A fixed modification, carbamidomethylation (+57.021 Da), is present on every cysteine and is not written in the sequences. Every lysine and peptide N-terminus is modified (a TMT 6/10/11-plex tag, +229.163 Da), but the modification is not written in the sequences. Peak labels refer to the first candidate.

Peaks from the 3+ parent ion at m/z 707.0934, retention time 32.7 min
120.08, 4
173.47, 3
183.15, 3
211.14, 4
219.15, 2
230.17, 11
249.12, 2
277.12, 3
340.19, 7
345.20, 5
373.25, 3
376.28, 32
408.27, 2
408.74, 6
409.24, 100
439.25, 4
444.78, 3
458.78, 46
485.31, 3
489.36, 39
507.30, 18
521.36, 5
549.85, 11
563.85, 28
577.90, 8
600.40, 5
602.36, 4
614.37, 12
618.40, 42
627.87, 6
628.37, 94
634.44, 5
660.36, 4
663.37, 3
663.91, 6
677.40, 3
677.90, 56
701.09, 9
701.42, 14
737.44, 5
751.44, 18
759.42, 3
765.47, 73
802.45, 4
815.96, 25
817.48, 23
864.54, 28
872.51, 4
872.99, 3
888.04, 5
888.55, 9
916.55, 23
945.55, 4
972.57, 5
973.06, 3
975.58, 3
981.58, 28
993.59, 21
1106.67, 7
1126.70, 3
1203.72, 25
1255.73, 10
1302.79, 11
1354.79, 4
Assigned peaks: 376.28 = y_1, 489.36 = y_2, 618.40 = y_3, 765.47 = y_4, 864.54 = y_5, 993.59 = y_6, 1106.67 = y_7, 1203.72 = y_8, 602.36 = y_8²⁺, 1302.79 = y_9, 888.04 = y_11²⁺, 345.20 = b_1, 817.48 = b_3, 409.24 = b_3²⁺, 916.55 = b_4, 458.78 = b_4²⁺, 507.30 = b_5²⁺, 1126.70 = b_6, 563.85 = b_6²⁺, 1255.73 = b_7, 628.37 = b_7²⁺, 677.90 = b_8²⁺, 751.44 = b_9²⁺, 815.96 = b_10²⁺, 872.51 = b_11²⁺, 600.40 = y_3-H2O, 975.58 = y_6-H2O, 701.09 = precursor-H2O³⁺, 701.42 = precursor-NH3³⁺, 183.15 = int PL-CO, 211.14 = int PL, 249.12 = int FE-CO, 277.12 = int FE, 340.19 = int PLE, 439.25 = int VPLE, 120.08 = imm F, 230.17 = whole tag
Candidate peptides:
#1 DKDVPLEVFELK	99%
Modifications: only the fixed ones
Elemental formula: C90[13C]12H166N17[15N]3O27
Bonds covered: 10 of 11
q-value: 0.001
Source protein: Eukaryotic translation initiation factor 3 subunit B (CHLRE_03g190100v5, A8IRV6)
Organism: Chlamydomonas reinhardtii

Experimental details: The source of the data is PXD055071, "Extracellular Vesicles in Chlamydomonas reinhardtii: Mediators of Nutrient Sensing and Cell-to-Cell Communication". Sample organism: Chlamydomonas reinhardtii. Peptides were generated by digestion with trypsin. MS/MS on Orbitrap Fusion, fragmentation by HCD.